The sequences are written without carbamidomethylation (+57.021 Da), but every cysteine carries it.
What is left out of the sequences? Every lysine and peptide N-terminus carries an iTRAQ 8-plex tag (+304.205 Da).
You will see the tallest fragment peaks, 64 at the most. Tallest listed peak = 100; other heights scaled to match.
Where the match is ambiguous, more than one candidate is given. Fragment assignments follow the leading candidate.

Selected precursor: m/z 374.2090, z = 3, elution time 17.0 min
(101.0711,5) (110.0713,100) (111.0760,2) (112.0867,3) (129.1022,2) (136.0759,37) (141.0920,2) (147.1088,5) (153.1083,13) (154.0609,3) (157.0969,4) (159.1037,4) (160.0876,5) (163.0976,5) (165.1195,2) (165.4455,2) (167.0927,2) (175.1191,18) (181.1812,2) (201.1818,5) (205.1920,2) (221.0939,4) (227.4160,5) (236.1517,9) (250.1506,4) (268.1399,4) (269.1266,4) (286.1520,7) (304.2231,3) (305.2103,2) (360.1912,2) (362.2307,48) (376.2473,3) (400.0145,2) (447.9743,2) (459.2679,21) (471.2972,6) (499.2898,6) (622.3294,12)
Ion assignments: Imm-Q = 101.07, Imm-H = 110.07, Imm-H iso1 = 111.08, Imm-R-NH3 = 112.09, internal-GV-CO = 129.10, Imm-Y = 136.08, internal-GV = 157.10, y(1) = 175.12, internal-YG = 221.09, b(2)++ = 250.15, y(2)-NH3 = 286.15, whole tag = 305.21, b(4)++ = 360.19, b(1) = 362.23, y(4) = 459.27, a(2) = 471.30, b(2) = 499.29, y(5) = 622.33
Proposed sequence: GHYGVQR [good]
Modifications: only the fixed ones
Molecular formula: C42[13C]7H77N16[15N]O13
Calculated mass: 1119.6092 Da
Precursor error: -3.6 ppm
Intensity explained: 77%
Backbone bonds with an ion: 5 of 6
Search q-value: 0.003
Residues whose order the peaks leave open: V5-Q6

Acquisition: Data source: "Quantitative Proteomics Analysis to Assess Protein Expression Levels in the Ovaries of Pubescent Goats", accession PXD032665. Sampled organism(s): Capra hircus. Experimental condition: strain: Anhui white goat; material: ovary; itraq mix: prepubertal and pubertal ovaries. Peptides were produced with trypsin as the protease. MS instrument: Q Exactive HF.